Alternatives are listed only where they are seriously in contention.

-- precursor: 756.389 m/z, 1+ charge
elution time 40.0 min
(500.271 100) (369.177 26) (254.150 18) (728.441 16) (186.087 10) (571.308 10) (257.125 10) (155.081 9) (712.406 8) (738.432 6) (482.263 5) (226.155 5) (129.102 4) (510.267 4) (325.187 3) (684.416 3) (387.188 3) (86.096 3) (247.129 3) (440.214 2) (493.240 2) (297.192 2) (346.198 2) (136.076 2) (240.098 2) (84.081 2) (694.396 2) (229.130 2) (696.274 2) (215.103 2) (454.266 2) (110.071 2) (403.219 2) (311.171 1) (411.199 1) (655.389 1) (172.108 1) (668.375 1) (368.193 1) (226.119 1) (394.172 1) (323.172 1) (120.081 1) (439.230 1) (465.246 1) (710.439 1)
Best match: NAAPGVDL [99%]
Modified residues: none | Formula: C32H53N9O12 | Bond coverage: 5 of 7 | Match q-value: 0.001 | Order not fixed by the main ion series: N1-A2, D7-L8
Annotation: 500.271 [y5]; 369.177 [internal PGVD]; 254.150 [internal PGV]; 186.087 [b2]; 571.308 [y6]; 257.125 [b3]; 155.081 [internal PG]; 482.263 [y5-H2O]; 510.267 [b6]; 325.187 [internal APGV]; 86.096 [imm(L/I)]; 247.129 [y2]; 493.240 [b6-NH3]; 346.198 [y3]; 229.130 [a3]; 215.103 [internal VD]; 403.219 [y4]; 411.199 [b5]; 226.119 [internal APG]; 394.172 [b5-NH3]

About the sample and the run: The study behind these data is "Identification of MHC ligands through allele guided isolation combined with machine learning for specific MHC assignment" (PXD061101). The sample material stems from Homo sapiens. Sample details: strain: LP-1; material: cell line MHC class I immunopeptides; extract: 35% acetonitrile C18 elution. The workflow contained no protease digestion step. The peptide ions were fragmented by HCD; the mass spectrometer was Q Exactive.